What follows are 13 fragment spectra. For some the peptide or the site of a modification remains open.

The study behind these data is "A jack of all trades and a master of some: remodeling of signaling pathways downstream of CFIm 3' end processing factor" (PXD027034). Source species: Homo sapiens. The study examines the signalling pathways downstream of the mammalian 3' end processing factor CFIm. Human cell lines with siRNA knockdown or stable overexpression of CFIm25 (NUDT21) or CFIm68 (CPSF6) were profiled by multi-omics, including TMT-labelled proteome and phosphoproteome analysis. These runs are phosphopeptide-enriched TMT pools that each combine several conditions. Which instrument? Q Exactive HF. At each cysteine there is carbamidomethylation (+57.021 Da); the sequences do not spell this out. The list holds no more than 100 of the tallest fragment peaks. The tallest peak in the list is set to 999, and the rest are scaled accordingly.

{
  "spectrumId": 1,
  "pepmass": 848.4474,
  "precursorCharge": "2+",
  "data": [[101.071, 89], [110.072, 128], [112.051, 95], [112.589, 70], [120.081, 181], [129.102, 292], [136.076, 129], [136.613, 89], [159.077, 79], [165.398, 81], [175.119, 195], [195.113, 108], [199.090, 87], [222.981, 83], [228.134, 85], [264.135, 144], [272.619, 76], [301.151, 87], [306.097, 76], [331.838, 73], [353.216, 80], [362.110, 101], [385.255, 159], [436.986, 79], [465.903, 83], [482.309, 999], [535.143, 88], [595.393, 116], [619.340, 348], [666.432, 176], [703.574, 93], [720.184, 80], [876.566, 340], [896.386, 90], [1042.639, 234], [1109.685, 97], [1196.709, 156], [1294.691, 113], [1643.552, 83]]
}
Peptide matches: {"SGVGTGPPS[Phospho]PIALPPLR": "confident"}
Modifications: phosphorylation on S9 | Matched intensity: 56% | From protein: Dual specificity tyrosine-phosphorylation-regulated kinase 2 (DYRK2, Q92630)
Annotation: {"internal GT": 159.077, "y1": 175.119, "internal PP": 195.113, "b4": 301.151, "internal PPS[Phospho]": 362.110, "y3": 385.255, "y4": 482.309, "y5": 595.393, "y11 2+": 619.340, "y6": 666.432, "y8": 876.566, "y10-H3PO4": 1042.639, "y12-H3PO4": 1196.709, "y12": 1294.691}

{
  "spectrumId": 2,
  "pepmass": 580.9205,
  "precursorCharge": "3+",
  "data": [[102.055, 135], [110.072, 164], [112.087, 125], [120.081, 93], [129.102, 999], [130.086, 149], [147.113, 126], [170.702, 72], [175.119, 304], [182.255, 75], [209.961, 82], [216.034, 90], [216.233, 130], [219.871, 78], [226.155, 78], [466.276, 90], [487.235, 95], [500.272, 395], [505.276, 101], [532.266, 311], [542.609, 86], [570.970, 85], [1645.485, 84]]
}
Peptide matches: none found

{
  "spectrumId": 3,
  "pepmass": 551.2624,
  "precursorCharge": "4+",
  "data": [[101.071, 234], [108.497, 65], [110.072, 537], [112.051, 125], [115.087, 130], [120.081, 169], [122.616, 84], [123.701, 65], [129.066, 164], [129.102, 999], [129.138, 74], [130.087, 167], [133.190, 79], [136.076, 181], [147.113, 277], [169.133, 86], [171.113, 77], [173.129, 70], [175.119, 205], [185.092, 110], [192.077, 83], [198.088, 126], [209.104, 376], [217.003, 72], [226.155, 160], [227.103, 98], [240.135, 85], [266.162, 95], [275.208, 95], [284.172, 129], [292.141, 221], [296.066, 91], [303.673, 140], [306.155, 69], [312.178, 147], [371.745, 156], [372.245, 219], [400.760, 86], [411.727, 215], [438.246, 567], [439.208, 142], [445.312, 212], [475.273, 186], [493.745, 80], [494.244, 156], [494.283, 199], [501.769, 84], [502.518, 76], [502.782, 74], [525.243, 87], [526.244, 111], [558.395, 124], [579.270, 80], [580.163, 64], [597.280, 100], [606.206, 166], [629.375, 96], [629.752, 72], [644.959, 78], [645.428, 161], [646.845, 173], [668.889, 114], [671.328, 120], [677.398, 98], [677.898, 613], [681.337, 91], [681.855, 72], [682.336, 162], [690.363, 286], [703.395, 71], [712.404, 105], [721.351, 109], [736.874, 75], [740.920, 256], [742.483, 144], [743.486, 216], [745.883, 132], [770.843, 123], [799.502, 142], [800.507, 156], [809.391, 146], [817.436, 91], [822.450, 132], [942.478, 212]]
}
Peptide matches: {"AHT[Phospho]FSAQSGYRVPGPQPGHK": "likely", "AHTFS[Phospho]AQSGYRVPGPQPGHK": "unlikely"}
The fragments leave the site open.
From protein: Discoidin, CUB and LCCL domain-containing protein 1 (DCBLD1, Q8N8Z6)
Annotation under the best match: {"Q immonium": 101.071, "H immonium": 110.072, "F immonium": 120.081, "y1-H2O": 129.102, "y1-NH3": 130.087, "Y immonium": 136.076, "y1": 147.113, "b2": 209.104, "y2-H2O": 266.162, "y2": 284.172, "b3-H3PO4": 292.141, "y4": 438.246, "b4-H3PO4": 439.208, "b5-H3PO4": 526.244, "b6-H3PO4": 597.280, "b5-H2O": 606.206, "y12 2+": 646.845, "y13-NH3 2+": 681.855, "y13 2+": 690.363, "b14-H3PO4 2+": 721.351, "y14-NH3 2+": 745.883, "y8": 817.436}

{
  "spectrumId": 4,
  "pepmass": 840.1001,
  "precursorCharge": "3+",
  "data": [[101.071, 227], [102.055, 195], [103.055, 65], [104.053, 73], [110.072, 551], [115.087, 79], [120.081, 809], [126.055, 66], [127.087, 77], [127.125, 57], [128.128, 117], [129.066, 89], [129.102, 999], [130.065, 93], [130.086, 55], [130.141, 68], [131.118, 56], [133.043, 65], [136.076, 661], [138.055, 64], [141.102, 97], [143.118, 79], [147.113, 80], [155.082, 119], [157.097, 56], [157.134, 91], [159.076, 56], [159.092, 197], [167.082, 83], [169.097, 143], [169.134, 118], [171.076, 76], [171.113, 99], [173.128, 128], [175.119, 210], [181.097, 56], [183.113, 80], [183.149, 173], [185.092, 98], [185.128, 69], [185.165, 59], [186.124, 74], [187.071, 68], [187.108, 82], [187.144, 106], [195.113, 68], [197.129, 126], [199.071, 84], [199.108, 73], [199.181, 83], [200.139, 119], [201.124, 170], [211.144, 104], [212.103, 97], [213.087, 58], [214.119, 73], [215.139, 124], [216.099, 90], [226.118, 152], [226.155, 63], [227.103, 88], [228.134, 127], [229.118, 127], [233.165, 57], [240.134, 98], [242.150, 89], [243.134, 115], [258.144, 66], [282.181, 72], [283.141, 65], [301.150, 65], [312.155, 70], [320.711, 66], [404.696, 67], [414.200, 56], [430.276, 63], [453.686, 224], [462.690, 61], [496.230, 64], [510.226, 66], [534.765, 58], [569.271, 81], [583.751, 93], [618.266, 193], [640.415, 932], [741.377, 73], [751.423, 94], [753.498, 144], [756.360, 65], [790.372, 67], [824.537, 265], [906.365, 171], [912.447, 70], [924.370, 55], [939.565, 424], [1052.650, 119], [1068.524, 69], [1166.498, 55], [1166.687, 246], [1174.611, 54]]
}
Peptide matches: unknown

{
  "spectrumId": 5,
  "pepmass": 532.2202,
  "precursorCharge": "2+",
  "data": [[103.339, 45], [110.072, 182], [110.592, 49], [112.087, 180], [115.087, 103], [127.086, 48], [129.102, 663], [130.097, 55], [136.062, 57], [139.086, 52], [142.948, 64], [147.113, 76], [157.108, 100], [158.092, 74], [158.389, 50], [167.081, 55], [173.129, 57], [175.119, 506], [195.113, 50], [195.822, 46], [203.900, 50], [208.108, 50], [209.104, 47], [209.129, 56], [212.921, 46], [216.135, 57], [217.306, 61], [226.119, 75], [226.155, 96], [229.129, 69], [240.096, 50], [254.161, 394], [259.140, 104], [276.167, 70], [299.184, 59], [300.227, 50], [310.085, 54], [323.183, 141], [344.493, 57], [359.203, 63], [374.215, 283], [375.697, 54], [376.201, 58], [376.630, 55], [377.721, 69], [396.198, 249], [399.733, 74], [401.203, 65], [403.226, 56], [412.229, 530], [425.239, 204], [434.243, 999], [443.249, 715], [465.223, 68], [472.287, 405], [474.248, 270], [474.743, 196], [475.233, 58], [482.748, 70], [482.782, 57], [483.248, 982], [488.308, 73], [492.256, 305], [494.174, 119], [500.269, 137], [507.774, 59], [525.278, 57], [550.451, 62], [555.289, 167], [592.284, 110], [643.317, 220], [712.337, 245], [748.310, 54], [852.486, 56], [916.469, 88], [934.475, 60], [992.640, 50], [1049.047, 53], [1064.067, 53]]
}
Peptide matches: none found

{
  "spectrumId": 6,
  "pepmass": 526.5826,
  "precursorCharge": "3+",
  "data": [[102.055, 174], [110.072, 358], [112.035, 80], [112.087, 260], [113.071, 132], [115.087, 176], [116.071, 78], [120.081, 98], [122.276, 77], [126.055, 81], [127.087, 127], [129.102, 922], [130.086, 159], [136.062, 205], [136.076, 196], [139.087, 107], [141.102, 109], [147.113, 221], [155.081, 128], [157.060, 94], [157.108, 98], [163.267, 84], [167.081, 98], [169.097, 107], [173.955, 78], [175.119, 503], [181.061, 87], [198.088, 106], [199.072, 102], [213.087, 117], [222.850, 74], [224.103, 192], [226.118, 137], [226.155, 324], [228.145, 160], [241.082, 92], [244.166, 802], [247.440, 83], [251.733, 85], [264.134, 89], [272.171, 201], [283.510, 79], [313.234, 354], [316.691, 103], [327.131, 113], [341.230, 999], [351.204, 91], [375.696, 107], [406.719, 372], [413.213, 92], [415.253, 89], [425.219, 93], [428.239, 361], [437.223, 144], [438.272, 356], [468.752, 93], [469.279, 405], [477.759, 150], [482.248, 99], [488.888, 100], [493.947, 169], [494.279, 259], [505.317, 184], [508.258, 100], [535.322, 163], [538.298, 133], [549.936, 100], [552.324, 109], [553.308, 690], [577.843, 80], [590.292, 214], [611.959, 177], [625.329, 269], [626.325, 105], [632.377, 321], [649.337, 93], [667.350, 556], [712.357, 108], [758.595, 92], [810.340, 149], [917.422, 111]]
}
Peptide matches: unidentified

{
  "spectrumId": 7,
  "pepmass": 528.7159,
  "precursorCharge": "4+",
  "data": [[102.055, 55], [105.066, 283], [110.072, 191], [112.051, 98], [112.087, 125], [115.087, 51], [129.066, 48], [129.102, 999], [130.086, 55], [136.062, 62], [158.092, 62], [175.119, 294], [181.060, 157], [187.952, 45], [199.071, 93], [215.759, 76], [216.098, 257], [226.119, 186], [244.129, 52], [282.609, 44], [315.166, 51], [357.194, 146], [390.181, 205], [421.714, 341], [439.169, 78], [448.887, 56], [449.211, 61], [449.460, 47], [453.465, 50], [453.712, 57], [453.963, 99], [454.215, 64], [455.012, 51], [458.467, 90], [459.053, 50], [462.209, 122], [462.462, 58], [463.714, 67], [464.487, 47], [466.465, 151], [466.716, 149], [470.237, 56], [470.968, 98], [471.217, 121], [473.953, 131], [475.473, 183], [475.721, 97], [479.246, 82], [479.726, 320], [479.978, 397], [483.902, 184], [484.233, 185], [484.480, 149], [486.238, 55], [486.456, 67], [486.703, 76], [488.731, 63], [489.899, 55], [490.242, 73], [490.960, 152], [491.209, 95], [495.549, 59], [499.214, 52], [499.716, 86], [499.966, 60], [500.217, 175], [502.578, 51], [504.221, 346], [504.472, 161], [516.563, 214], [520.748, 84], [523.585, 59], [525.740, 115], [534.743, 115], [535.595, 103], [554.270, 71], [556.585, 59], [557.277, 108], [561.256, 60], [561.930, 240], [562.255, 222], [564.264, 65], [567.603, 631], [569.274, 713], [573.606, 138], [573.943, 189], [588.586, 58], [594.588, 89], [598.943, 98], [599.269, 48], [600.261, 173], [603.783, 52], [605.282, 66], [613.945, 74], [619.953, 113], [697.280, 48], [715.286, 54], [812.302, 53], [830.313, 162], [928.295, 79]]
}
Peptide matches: {"SQNHSRS[Phospho]PS[Phospho]EERGHSTR": "likely", "SQNHS[Phospho]RSPS[Phospho]EERGHSTR": "unlikely"}
The fragments leave the site open.
From protein: Nuclear speckle splicing regulatory protein 1 (NSRP1, Q9H0G5)
Annotation under the best match: {"E immonium": 102.055, "H immonium": 110.072, "R-NH3 immonium": 112.087, "y1-NH3": 158.092, "y1": 175.119, "b2-NH3": 199.071, "b2": 216.098, "y6 2+": 357.194, "b7-H3PO4 2+": 390.181, "y7 2+": 421.714, "b7 2+": 439.169, "y8 2+": 486.238, "parent-H3PO4 4+": 504.221, "parent-H3PO4 4+ 13C": 504.472, "y9-H3PO4 2+": 520.748, "y5": 557.277, "y10-H3PO4 2+": 569.274}

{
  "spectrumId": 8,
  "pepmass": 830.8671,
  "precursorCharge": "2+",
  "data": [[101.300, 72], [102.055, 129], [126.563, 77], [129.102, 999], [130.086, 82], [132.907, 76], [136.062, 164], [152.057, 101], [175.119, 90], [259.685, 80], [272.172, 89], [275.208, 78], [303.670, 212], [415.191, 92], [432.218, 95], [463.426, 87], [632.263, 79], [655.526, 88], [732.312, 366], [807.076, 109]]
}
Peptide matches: unassigned

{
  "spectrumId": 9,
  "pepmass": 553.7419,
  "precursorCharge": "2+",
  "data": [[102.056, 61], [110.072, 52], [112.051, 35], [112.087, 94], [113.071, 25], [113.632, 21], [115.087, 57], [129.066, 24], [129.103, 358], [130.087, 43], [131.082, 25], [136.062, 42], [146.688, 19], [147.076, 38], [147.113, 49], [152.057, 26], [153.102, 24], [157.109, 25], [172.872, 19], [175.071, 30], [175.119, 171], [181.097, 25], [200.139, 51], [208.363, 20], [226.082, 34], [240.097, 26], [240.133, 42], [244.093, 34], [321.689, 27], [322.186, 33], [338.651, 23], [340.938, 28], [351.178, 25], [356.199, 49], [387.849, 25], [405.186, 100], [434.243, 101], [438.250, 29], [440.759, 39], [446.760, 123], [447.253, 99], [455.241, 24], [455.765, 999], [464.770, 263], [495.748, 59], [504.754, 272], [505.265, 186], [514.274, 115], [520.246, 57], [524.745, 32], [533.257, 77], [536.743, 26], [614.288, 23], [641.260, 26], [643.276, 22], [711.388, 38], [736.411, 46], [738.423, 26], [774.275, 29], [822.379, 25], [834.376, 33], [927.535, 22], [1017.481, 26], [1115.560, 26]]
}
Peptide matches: no reliable match

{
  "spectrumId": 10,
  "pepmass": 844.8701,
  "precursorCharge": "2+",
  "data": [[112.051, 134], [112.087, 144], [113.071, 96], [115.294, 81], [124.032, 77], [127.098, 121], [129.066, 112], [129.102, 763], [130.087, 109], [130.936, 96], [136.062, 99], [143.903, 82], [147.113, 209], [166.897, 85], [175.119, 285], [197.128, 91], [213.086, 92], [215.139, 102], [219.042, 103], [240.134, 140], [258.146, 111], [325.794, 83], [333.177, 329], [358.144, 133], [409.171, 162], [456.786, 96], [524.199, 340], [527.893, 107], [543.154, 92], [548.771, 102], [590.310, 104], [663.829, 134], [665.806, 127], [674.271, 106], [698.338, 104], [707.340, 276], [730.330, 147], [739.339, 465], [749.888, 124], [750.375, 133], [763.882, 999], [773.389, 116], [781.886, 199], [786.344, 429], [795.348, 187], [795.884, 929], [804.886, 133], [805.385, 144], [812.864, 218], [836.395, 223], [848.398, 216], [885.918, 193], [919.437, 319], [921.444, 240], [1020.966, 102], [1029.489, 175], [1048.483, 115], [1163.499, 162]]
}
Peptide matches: no peptide assigned

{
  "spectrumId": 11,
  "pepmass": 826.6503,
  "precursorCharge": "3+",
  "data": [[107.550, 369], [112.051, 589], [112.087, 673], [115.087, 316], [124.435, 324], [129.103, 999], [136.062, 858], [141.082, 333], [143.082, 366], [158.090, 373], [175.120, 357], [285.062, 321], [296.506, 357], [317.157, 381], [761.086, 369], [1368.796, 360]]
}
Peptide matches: no peptide assigned

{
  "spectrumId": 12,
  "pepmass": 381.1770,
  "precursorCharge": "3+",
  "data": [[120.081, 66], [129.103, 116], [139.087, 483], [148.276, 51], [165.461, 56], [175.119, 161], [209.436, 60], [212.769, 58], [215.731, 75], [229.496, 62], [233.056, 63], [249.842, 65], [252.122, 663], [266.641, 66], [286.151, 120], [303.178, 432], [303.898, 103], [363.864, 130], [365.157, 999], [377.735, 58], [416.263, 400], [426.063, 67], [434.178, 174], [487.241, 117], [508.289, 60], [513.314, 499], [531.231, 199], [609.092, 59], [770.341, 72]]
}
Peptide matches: no reliable match

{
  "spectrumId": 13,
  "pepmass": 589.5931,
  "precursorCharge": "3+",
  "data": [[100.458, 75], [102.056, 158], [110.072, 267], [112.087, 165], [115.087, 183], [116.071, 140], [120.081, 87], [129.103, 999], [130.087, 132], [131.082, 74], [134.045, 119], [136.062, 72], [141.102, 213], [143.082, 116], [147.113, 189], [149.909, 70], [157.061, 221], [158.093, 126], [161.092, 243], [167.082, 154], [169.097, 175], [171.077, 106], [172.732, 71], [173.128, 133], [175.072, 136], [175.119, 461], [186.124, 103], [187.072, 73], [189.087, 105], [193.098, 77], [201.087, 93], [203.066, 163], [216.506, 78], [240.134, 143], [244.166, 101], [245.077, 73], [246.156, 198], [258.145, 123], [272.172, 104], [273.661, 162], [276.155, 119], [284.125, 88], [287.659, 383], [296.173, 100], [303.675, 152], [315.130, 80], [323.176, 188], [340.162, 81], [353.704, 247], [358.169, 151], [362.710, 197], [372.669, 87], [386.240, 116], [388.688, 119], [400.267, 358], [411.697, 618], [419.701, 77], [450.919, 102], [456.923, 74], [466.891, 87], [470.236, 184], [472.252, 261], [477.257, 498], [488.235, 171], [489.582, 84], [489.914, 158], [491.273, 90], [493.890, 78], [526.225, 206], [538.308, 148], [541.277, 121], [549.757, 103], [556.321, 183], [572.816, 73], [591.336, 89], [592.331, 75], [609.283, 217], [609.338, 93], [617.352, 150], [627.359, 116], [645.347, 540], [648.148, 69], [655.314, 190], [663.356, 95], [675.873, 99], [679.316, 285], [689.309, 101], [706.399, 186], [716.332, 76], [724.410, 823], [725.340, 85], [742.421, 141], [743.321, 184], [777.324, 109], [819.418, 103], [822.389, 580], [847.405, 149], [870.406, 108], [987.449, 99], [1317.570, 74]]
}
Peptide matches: {"SDPRGPS[Phospho]PAPASS[Phospho]PKR": "probable", "SDPRGPS[Phospho]PAPAS[Phospho]SPKR": "unlikely", "S[Phospho]DPRGPSPAPASS[Phospho]PKR": "unlikely"}
The fragments leave the site open.
Modifications: phosphorylation on S7 and phosphorylation on S13 | Matched intensity: 28% | From protein: Splicing factor, arginine/serine-rich 19 (SCAF1, Q9H7N4)
Annotation under the best match: {"R-NH3 immonium": 112.087, "y1-NH3": 158.093, "a2": 175.072, "y1": 175.119, "b2": 203.066, "internal APA": 240.134, "b7-H3PO4 2+": 340.162, "y7-H3PO4 2+": 362.710, "b8-H3PO4 2+": 388.688, "y3": 400.267, "y7 2+": 411.697, "y5-H3PO4": 556.321, "y6-H3PO4": 627.359, "b7-H3PO4": 679.316, "y7-H3PO4": 724.410, "y6": 725.340, "y7": 822.389, "b9-H3PO4": 847.405}